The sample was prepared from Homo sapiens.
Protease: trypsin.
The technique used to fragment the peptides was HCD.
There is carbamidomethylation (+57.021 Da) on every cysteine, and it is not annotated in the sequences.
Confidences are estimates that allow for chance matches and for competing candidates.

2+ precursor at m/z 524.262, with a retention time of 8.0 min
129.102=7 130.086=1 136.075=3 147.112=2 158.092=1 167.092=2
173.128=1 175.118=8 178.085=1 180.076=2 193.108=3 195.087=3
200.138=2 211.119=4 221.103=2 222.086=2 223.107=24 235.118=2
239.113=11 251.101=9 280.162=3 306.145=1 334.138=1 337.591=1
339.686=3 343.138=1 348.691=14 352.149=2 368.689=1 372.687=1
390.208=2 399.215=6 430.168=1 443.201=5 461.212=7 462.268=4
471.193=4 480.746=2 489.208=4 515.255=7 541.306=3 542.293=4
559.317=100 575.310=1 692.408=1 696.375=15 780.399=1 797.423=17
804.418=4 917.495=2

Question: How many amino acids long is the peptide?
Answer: Number of residues: 9.

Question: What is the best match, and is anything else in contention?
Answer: SYTHPSSLR, probability 99%

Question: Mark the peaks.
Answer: 136.075 [immonium Y], 158.092 [y1-NH3], 175.118 [y1], 211.119 [int. TH-CO], 221.103 [int. TH-H2O], 223.107 [a2], 235.118 [int. HP], 239.113 [int. TH], 251.101 [b2], 280.162 [y5++], 334.138 [b3-H2O], 339.686 [y6-H2O++], 348.691 [y6++], 352.149 [b3], 390.208 [y7-H2O++], 399.215 [y7++], 461.212 [a4], 462.268 [y4], 471.193 [b4-H2O], 480.746 [y8++], 489.208 [b4], 515.255 [precursor-H2O++], 541.306 [y5-H2O], 542.293 [y5-NH3], 559.317 [y5], 696.375 [y6], 780.399 [y7-NH3], 797.423 [y7]